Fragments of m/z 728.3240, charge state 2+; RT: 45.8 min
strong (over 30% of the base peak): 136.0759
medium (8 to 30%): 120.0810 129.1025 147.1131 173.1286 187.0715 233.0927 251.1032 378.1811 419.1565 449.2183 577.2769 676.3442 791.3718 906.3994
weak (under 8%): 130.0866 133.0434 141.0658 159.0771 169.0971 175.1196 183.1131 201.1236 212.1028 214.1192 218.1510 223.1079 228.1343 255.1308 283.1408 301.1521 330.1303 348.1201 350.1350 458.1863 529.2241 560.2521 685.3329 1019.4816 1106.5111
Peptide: ADYSLN[Deamidated]DVQAC[Carbamidomethyl]AK
Certainty: 99%
Mods: deamidation on N6 and carbamidomethylation on C11
Elemental formula: C60H94N16O24S
Theoretical neutral mass: 1454.6348 Da
Matched intensity: 80%
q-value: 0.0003
Observed mass: 1454.633 Da
Residues whose order the peaks leave open: A1-D2
Annotation:
129.1025,y1-H2O
130.0866,y1-NH3
133.0434,immonium C(cam)
136.0759,immonium Y
147.1131,y1
159.0771,a2
187.0715,b2
201.1236,y2-NH3
218.1510,y2
223.1079,int(YS-CO)
228.1343,int(VQ)
233.0927,int(YS-H2O)
251.1032,int(YS)
330.1303,int(N[Deamidated]DV)
350.1350,b3
378.1811,y3
419.1565,b4-H2O
449.2183,y4
458.1863,int(N[Deamidated]DVQ)
560.2521,y5-NH3
577.2769,y5
676.3442,y6
791.3718,y7
906.3994,y8
1019.4816,y9
1106.5111,y10

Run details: Digested with trypsin. Acquisition: HCD on Q Exactive.